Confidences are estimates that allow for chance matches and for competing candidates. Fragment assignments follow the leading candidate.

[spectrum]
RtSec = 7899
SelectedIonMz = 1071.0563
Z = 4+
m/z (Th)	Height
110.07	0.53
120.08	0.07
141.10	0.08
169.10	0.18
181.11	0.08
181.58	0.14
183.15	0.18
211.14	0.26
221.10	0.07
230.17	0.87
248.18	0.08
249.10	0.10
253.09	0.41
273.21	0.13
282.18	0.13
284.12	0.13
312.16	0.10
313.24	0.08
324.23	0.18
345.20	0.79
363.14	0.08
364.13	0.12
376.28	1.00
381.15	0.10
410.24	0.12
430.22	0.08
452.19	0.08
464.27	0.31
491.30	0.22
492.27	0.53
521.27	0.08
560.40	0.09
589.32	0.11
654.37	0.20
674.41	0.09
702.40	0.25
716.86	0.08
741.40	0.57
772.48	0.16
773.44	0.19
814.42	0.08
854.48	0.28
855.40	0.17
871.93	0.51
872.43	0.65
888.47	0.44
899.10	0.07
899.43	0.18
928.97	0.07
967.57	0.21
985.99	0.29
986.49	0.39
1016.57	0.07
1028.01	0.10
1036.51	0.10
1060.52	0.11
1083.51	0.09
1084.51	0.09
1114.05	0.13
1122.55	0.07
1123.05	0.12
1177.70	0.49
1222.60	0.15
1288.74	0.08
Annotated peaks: 376.28 is y1, 491.30 is y2, 654.37 is y3, 741.40 is y4, 854.48 is y5, 967.57 is y6, 1177.70 is y8, 345.20 is b1, 492.27 is b2, 589.32 is b3, 702.40 is b4, 773.44 is b5, 888.47 is b6, 1060.52 is b8, 814.42 is b13^2, 871.93 is b14^2, 985.99 is b16^2, 1036.51 is b17^2, 1122.55 is b19^2, 899.10 is b23^3, 1288.74 is y9-NH3, 1028.01 is b17-NH3^2, 1114.05 is b19-NH3^2, 464.27 is a2, 674.41 is a4, 141.10 is int(PA-CO), 169.10 is int(PA), 183.15 is int(PI-CO), 211.14 is int(PI), 253.09 is int(HD), 282.18 is int(PIA), 284.12 is int(DPA), 312.16 is int(PVD), 324.23 is int(PLL), 381.15 is int(QHD), 410.24 is int(PALQ), 452.19 is int(AQHD), 110.07 is H immonium, 120.08 is F immonium, 230.17 is whole tag, 872.43 is b14^2 M+1, 899.43 is b23^3 M+1, 986.49 is b16^2 M+1, 1123.05 is b19^2 M+1
Rank 1: [+229.1629]-DFPIAN[+0.9840]GDRQSPVDIDTATAQHDPALQPLLISYDK[+229.1629]
Match confidence: confident, 99%
Chemical formula: C184[13C]8H300N46[15N]2O62 | Monoisotopic mass: 4280.2007 Da | Mass error: -1.1 ppm | Stretches of unproven order: G7-D8, R9-V13, I15-D16, A18-T19, A20-D23, P24-Q27, P28-L29

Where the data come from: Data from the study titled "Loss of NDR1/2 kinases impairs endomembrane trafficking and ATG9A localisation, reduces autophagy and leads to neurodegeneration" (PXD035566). The sample analysed here came from Mus musculus. Recorded for this sample: strain: C57BL/6J background; material: hippocampus; time: postnatal day 20; extract: total proteome (phospho-enrichment flow-through), high-pH reversed-phase fraction; tmt mix: 5 control and 5 Ndr1/2 double knockout hippocampi; fraction: high-pH fraction 4. The peptides come from proteins digested with trypsin. Tandem mass spectra were obtained on Orbitrap Eclipse by means of HCD fragmentation.